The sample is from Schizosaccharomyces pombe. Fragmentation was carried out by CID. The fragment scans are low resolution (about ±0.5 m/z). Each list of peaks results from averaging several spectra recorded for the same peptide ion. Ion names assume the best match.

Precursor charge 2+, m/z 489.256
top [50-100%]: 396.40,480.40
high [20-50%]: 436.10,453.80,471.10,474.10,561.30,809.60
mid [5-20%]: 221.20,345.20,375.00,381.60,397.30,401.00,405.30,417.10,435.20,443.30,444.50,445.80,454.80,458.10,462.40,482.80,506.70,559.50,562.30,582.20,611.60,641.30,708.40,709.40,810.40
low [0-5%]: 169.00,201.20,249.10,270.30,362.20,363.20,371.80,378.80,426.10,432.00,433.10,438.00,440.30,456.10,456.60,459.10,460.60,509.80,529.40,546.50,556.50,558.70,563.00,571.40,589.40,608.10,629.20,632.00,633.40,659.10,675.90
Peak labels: 345.20: y3 +GLR, 474.10: y4 +E, 561.30: y5 +S, 708.40: y6 +F, 809.60: y7 +T, 453.80: y8(2+) +P, 169.00: b2 +AP, 417.10: b4 +TF, 633.40: b6 +SE, 396.40: y7-H2O(2+), 480.40: precursor-H2O(2+), 562.30: y5 13C, 709.40: y6 13C, 810.40: y7 13C
Best candidate: APTFSEGLR, high
PTMs: none
Elemental formula: C43H68N12O14
Theoretical neutral mass: 976.4978 Da
Explained intensity: 56%
Source protein: Enolase 1-2 (eno102, Q8NKC2)
Protein positions: 177-185
Species: Schizosaccharomyces pombe